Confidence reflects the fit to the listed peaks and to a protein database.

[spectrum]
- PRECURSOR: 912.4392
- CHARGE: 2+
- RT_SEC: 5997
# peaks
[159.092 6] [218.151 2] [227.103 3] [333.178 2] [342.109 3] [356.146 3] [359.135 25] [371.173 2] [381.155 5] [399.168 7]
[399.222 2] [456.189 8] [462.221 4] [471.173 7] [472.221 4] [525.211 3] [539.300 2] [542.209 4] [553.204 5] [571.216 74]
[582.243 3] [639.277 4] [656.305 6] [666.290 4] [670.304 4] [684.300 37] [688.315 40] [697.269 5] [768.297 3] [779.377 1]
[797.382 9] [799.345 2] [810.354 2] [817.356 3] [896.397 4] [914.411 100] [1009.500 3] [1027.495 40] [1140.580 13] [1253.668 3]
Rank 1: (pyro)-QTWGDLLLPEPEEDAK (almost certain, 99%)
Chemical formula: C82H122N18O29 | Monoisotopic mass: 1822.8625 Da | Mass error: +0.7 ppm | Matched intensity: 96% | Bonds covered: 11 of 15 | Taxon: Sordaria macrospora | Stretches of unproven order: Q1-W3, P11-E12, A15-K16
Peak labels:
y2: 218.151
y3: 333.178
y4: 462.221
y6: 688.315
y7: 817.356
y8: 914.411
y9: 1027.495
y10: 1140.580
y11: 1253.668
b3: 399.168
b4: 456.189
b5: 571.216
b6: 684.300
b7: 797.382
y6-18: 670.304
y7-18: 799.345
y8-18: 896.397
b3-18: 381.155
b5-18: 553.204
b6-18: 666.290
b7-18: 779.377
a3: 371.173
a6: 656.305
internal PE: 227.103
internal EPE: 356.146
internal WGD: 359.135
internal GDLL: 399.222
internal PEED: 471.173
internal WGDL: 472.221
internal PEEDA: 542.209
internal PEPEE: 582.243
internal PEPEED: 697.269
immonium W: 159.092

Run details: The sample comes from Sordaria macrospora. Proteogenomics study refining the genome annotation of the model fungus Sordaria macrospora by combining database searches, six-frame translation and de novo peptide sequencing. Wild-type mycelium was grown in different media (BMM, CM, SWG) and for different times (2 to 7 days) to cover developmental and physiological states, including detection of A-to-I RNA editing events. Experimental condition: strain: R19027 (wild type); genotype: wild type; genome: PRJNA391581; material: mycelium; time: 7 days; medium: BMM liquid medium; method: trypsin digestion, pH 8. Proteins were proteolysed with trypsin.